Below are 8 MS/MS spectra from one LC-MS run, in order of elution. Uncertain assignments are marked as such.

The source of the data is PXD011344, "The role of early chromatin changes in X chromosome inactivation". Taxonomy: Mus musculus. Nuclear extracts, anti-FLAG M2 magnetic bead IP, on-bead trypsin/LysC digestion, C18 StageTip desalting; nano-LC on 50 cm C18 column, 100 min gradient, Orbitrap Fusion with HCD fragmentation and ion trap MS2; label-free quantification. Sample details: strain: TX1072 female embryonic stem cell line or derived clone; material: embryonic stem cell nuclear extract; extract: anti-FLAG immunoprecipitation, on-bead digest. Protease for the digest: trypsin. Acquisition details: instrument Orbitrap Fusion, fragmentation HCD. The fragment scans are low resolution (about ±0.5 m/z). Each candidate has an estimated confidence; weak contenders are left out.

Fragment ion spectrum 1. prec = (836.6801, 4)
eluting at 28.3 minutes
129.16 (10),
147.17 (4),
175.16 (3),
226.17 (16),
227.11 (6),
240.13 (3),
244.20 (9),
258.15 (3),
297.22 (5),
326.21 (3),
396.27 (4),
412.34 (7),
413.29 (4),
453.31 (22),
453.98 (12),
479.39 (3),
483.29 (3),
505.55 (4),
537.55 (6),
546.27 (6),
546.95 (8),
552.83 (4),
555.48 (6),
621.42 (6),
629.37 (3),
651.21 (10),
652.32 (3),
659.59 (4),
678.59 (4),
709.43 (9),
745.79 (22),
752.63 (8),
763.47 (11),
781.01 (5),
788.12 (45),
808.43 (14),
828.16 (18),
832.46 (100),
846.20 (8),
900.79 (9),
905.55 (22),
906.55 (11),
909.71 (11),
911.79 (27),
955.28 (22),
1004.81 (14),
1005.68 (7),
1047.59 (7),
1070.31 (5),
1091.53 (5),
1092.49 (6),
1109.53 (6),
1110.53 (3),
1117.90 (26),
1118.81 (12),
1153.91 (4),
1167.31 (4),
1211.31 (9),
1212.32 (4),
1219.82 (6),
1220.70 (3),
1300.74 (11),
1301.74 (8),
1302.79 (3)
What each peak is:
* 147.17 = y1
* 244.20 = y2
* 412.34 = y4
* 483.29 = y5
* 808.43 = y8
* 905.55 = y9
* 453.31 = y9(2+)
* 1047.59 = y11
* 1300.74 = y14
* 651.21 = y14(2+)
* 911.79 = y19(2+)
* 955.28 = y20(2+)
* 1004.81 = y21(2+)
* 1117.90 = y23(2+)
* 745.79 = y23(3+)
* 258.15 = b2
* 1109.53 = b9
* 555.48 = b9(2+)
* 909.71 = b16(2+)
* 1219.82 = b23(2+)
* 129.16 = y1-H2O
* 226.17 = y2-H2O
* 297.22 = y3-H2O
* 240.13 = b2-H2O
* 1091.53 = b9-H2O
* 1092.49 = b9-NH3
* 763.47 = y16(2+) or b6-H2O
* 900.79 = b16-H2O(2+) or b16-NH3(2+)
* 906.55 = y9 iso1
* 1110.53 = b9 iso1
* 1301.74 = y14 iso1
Top candidate: QEQHEEEKAPEVSPAQPKPGVAAPPEVAPAPK at M+1 (confidence 90%)
Order not fixed by the main ion series: Q1-E2, Q3-A9, P10-E11, P14-Q16, P17-K18, P19-V21, P25-V27, P29-A30

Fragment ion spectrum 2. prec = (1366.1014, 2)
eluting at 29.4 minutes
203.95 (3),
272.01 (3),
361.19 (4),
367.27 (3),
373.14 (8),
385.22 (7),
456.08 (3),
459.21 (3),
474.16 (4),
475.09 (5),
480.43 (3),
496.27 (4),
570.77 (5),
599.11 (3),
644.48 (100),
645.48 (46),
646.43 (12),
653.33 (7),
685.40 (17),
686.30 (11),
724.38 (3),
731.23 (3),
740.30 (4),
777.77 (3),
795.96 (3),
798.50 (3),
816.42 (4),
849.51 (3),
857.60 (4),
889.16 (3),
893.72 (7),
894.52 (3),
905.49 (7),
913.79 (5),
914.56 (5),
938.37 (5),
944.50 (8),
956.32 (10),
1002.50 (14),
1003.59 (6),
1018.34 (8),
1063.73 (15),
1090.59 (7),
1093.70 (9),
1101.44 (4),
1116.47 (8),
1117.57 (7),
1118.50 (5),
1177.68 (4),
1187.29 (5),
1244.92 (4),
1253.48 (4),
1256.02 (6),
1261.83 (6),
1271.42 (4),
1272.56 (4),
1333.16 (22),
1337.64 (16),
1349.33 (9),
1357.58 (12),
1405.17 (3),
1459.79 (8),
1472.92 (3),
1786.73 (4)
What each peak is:
* 373.14 = y3
* 474.16 = y4
* 685.40 = y6
* 905.49 = y8
* 1002.50 = y9
* 1459.79 = y14
* 795.96 = y15(2+)
* 1187.29 = y23(2+)
* 653.33 = b6
* 740.30 = b7
* 956.32 = b9
* 1271.42 = b12
* 938.37 = b9-H2O
* 1253.48 = b12-H2O
* 1357.58 = prec-NH3(2+)
* 1003.59 = y9 iso1
Top candidate: NQDHSASSEPSMPTTASPGYPNTPEK at M+1 (confidence 99%)
Order not fixed by the main ion series: N1-D3, H4-A6, S8-E9, P10-S11, P13-S17, G19-Y20, P21-N22, P24-K26

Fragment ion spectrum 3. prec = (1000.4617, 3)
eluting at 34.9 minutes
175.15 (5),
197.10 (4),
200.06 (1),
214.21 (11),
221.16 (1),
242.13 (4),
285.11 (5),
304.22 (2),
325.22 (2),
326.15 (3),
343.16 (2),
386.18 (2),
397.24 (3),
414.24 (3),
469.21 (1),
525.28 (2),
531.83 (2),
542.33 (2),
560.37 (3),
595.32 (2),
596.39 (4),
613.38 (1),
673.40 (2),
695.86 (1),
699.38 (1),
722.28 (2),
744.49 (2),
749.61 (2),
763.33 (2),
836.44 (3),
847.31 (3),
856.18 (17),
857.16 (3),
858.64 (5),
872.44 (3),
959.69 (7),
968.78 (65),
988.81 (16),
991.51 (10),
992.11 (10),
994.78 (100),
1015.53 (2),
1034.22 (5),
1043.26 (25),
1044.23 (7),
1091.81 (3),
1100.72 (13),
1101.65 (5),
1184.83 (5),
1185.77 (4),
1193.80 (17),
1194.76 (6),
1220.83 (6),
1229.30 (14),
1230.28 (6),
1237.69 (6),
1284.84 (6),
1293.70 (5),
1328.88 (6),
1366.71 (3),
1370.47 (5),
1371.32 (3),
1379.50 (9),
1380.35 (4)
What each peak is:
* 175.15 = y1
* 304.22 = y2
* 856.18 = y13(2+)
* 1043.26 = y17(2+)
* 1100.72 = y18(2+)
* 1193.80 = y19(2+)
* 1229.30 = y20(2+)
* 1293.70 = y21(2+)
* 1379.50 = y23(2+)
* 242.13 = b2
* 343.16 = b3
* 414.24 = b4
* 542.33 = b5
* 613.38 = b6
* 968.78 = b17(2+)
* 325.22 = b3-H2O
* 326.15 = b3-NH3
* 397.24 = b4-NH3
* 525.28 = b5-NH3
* 596.39 = b6-NH3
* 214.21 = a2
* 994.78 = prec-H2O(3+)
Top candidate: QITAQAWDGTTDYQVEETSR[+0.9840]EREER (confidence 30%) / QITAQAWDGTTDYQVEETSRER[+0.9840]EER (confidence 25%) / QITAQAWDGTTDYQ[+0.9840]VEETSREREER (confidence 25%) / QITAQAWDGTTDYQVEETSREREER at M+1 (confidence 15%)

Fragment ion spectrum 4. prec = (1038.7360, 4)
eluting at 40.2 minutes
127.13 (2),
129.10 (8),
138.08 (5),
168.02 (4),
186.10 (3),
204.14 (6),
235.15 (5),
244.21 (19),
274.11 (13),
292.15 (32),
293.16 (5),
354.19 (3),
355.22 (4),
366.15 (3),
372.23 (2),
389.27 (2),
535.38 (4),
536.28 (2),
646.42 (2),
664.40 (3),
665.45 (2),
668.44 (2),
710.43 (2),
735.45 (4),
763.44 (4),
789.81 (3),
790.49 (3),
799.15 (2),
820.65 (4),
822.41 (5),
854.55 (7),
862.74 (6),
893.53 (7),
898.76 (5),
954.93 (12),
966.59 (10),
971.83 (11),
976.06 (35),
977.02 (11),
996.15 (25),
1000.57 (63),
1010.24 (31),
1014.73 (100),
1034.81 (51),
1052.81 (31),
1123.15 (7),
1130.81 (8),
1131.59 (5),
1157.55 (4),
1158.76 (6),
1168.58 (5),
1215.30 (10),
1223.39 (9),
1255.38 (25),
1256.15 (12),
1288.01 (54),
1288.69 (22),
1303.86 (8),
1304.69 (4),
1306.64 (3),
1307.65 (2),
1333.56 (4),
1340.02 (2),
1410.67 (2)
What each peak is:
* 244.21 = y2
* 372.23 = y3
* 535.38 = y4
* 735.45 = y6
* 822.41 = y7
* 893.53 = y8
* 1168.58 = y10
* 1410.67 = y13
* 954.93 = y18(2+)
* 1052.81 = y20(2+)
* 1223.39 = y23(2+)
* 292.15 = b3
* 389.27 = b4
* 763.44 = b8
* 1306.64 = b13
* 854.55 = b17(2+)
* 1123.15 = b22(2+)
* 1158.76 = b23(2+)
* 1215.30 = b24(2+)
* 129.10 = y1-H2O
* 354.19 = y3-H2O
* 355.22 = y3-NH3
* 274.11 = b3-H2O
* 1288.69 = b13-H2O
* 976.06 = b20-H3PO4(2+)
* 127.13 = a2
* 1130.81 = y22-H3PO4(2+) or y32(3+)
* 1288.01 = y24(2+) or y37(3+)
* 1014.73 = prec-H3PO4(4+)
Top candidate: GPHPSSTVGLEEDSGKESSS[+79.9663]PVALKGQGQGFQASAEYQPK (confidence 65%) / GPHPSSTVGLEEDSGKES[+79.9663]SSPVALKGQGQGFQASAEYQPK (confidence 15%) / GPHPSSTVGLEEDSGKESS[+79.9663]SPVALKGQGQGFQASAEYQPK (confidence 10%) / GPHPSSTVGLEEDS[+79.9663]GKESSSPVALKGQGQGFQASAEYQPK (confidence 5%)

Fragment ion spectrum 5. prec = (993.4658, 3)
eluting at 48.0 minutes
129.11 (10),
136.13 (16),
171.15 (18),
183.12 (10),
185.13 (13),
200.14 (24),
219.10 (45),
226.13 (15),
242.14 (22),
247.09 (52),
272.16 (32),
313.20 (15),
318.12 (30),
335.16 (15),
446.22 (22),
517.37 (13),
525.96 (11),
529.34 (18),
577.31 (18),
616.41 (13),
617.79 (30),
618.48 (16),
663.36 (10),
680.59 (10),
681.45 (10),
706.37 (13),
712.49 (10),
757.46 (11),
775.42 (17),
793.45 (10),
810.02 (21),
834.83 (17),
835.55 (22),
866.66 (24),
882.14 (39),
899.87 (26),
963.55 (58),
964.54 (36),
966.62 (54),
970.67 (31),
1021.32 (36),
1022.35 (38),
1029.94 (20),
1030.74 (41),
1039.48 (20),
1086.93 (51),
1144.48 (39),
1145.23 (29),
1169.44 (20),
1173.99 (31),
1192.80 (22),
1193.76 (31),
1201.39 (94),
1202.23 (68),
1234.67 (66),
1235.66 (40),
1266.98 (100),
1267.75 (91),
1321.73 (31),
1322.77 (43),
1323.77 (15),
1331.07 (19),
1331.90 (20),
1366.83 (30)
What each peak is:
* 517.37 = y4
* 775.42 = y6
* 966.62 = y16(2+)
* 1030.74 = y17(2+)
* 1086.93 = y18(2+)
* 1144.48 = y19(2+)
* 1201.39 = y20(2+)
* 1266.98 = y21(2+)
* 1331.07 = y22(2+)
* 1366.83 = y23(2+)
* 247.09 = b2
* 318.12 = b3
* 446.22 = b4
* 577.31 = b5
* 680.59 = b12(2+)
* 129.11 = y1-H2O
* 1192.80 = y20-H2O(2+)
* 219.10 = a2
* 757.46 = y6-H2O or y19-H2O(3+)
Top candidate: DMAQMNDLQAQIEESNKEKQ[+0.9840]ELQEK (confidence 60%) / DMAQMNDLQAQ[+0.9840]IEESNKEKQELQEK (confidence 15%) / DMAQMNDLQAQIEESN[+0.9840]KEKQELQEK (confidence 10%) / DMAQMNDLQAQIEESNKEKQELQ[+0.9840]EK (confidence 5%)

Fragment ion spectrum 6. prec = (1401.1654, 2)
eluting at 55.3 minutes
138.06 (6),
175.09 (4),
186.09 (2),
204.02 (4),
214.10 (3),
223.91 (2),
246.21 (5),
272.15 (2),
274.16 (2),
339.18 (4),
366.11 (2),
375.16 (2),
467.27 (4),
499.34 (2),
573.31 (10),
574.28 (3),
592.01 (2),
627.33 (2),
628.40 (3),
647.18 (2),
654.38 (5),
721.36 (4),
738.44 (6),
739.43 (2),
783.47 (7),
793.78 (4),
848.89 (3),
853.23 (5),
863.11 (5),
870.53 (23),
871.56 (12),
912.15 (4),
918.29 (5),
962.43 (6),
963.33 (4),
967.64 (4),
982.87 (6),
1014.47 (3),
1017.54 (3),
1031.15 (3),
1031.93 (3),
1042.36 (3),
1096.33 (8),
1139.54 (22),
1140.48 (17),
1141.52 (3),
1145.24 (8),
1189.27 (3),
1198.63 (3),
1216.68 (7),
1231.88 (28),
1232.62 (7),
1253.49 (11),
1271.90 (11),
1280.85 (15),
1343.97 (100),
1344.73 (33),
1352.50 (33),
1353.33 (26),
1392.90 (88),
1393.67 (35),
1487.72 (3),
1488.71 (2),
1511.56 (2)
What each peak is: none made
Top candidate: unidentified

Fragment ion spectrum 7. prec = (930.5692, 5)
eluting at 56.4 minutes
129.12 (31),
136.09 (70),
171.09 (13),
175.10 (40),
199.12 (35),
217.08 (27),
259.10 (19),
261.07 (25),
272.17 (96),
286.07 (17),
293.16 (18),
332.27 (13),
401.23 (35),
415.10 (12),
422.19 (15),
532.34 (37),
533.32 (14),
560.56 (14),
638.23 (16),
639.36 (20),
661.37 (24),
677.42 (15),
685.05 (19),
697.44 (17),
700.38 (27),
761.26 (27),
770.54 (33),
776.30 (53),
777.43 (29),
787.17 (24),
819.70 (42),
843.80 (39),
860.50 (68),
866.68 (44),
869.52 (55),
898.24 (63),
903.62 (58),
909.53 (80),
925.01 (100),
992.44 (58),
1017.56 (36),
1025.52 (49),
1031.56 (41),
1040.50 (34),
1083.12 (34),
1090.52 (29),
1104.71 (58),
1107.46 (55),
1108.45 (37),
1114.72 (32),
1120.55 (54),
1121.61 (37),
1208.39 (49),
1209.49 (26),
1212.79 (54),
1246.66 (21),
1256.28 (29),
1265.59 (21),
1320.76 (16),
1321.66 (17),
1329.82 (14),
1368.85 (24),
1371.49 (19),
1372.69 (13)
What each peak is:
* 175.10 = y1
* 272.17 = y2
* 401.23 = y3
* 532.34 = y4
* 661.37 = y5
* 776.30 = y6
* 992.44 = y8
* 1107.46 = y9
* 1208.39 = y10
* 1371.49 = y11
* 761.26 = b6
* 860.50 = b7
* 1120.55 = b9
* 903.62 = b15(2+)
* 1104.71 = b19(2+)
* 1212.79 = b21(2+)
* 1256.28 = b22(2+)
* 1320.76 = b23(2+)
* 1090.52 = y9-NH3
* 136.09 = Imm-Y
* 533.32 = y4 iso1
* 777.43 = y6 iso1
* 1108.45 = y9 iso1
* 1121.61 = b9 iso1
* 1209.49 = y10 iso1
* 1372.69 = y11 iso1
Top candidate: KNEEMEVMEVEDEGRSGEESESESEYEEYTDSEDEMEPR at M+1 (confidence 99%)
Order not fixed by the main ion series: K1-E6, M8-E9, V10-R15, S16-E19, S20-E21, S24-E28, S32-E33

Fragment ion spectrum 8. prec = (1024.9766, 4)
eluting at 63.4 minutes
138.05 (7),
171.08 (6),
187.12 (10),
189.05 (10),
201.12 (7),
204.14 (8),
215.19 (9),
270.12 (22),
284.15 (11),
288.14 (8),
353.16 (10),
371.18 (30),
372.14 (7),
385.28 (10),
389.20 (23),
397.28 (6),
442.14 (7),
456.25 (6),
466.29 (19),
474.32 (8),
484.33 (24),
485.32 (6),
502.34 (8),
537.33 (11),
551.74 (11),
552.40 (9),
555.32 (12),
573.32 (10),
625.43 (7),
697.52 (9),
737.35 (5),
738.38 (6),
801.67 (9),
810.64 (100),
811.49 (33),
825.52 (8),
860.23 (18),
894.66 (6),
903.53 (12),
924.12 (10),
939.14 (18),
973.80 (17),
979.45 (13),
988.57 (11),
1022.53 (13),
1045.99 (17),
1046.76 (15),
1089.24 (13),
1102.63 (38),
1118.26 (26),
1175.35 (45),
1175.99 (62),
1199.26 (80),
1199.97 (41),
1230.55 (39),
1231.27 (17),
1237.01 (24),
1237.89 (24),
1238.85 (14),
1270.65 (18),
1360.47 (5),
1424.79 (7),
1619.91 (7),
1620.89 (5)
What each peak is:
* 397.28 = y3
* 1102.63 = y9
* 551.74 = y9(2+)
* 625.43 = y10(2+)
* 697.52 = y12(2+)
* 1619.91 = y14
* 810.64 = y14(2+)
* 860.23 = y15(2+)
* 924.12 = y17(2+)
* 1237.89 = y22(2+)
* 825.52 = y22(3+)
* 979.45 = y27(3+)
* 1045.99 = y29(3+)
* 1089.24 = y30(3+)
* 1118.26 = y31(3+)
* 1175.35 = y33(3+)
* 1199.26 = y34(3+)
* 1270.65 = y36(3+)
* 189.05 = b2
* 288.14 = b3
* 389.20 = b4
* 502.34 = b5
* 573.32 = b6
* 988.57 = y8-NH3
* 171.08 = b2-H2O
* 270.12 = b3-H2O
* 371.18 = b4-H2O
* 484.33 = b5-H2O
* 555.32 = b6-H2O
* 474.32 = a5
* 372.14 = b4-H2O iso1
* 485.32 = b5-H2O iso1
* 1620.89 = y14 iso1
Top candidate: STVTLAGDSEAEDCAGDWRADVGAVPEGSFPSTYKEHLK at M+1 (confidence 85%)
Order not fixed by the main ion series: S1-T2, G7-D8, A11-E12, D13-D17, W18-V22, G23-A24, P26-E27, G28-S29, P31-E36, H37-K39